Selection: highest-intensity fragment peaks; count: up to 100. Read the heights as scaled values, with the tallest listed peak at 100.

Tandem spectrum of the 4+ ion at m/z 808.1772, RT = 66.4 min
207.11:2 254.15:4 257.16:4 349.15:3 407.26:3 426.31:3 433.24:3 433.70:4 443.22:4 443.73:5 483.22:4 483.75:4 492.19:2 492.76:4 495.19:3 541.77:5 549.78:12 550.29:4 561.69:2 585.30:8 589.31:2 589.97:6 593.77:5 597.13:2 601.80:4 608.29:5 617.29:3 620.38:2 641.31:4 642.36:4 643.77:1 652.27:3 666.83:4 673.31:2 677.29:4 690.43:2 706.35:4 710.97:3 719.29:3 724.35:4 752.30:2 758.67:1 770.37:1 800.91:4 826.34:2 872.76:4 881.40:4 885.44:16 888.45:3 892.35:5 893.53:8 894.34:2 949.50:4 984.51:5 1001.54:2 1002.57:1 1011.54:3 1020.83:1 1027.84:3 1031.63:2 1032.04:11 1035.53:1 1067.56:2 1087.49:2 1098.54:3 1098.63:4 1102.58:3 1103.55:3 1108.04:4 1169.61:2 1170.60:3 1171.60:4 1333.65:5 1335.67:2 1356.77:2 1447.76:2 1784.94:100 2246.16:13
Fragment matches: y16 = 1784.94; y17++ +I = 949.50; y20 +NAY = 2246.16; b6 = 642.36; b8 +NE = 885.44; b8++ = 443.22; b9 +V = 984.51; b9++ = 492.76; b10 +N = 1098.54; b10++ = 549.78; b11 +A = 1169.61; b11++ = 585.30; b12++ +Y = 666.83; y2-NH3 = 257.16; b9-H2O++ = 483.75; b8++ 13C = 443.73
Proposed sequence: VRLTN(deam)GNEVNAYIPGEGHNLQEHSIVLVR
Estimated probability: 0.40
Measured neutral mass: 3228.680 Da

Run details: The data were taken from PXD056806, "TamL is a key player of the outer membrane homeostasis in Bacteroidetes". The sample originates from Flavobacterium johnsoniae. Experimental condition: medium: CYE medium. Proteolysis: trypsin. Tandem mass spectra were obtained on timsTOF Pro.